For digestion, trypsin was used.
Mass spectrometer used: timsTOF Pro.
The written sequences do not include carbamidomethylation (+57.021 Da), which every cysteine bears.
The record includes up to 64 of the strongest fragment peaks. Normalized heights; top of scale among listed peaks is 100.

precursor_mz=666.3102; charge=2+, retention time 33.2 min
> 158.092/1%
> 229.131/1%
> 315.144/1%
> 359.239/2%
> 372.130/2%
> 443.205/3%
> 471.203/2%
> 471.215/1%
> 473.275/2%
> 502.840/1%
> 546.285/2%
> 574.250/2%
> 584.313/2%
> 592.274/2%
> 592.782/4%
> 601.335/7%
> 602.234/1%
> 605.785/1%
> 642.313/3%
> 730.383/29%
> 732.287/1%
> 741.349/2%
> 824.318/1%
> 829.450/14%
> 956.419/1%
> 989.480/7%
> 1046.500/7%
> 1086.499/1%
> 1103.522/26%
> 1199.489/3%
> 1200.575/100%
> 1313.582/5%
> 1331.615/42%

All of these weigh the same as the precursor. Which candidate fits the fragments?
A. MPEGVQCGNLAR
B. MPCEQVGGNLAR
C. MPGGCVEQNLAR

The peptide is MPGGCVEQNLAR (C). Totals of matched b and y ions: 4 for A, 4 for B and 8 for C.

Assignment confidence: 99%
Annotated peaks: {"359.239": "y3", "601.335": "y5", "730.383": "y6", "829.450": "y7", "989.480": "y8", "1046.500": "y9", "1103.522": "y10", "1200.575": "y11", "158.092": "y1-NH3", "229.131": "y2-NH3", "584.313": "y5-NH3", "1086.499": "y10-NH3", "592.274": "y11-NH3++", "1331.615": "precursor", "372.130": "int(PGGC)", "471.203": "int(PGGCV)", "471.215": "int(VEQN)"}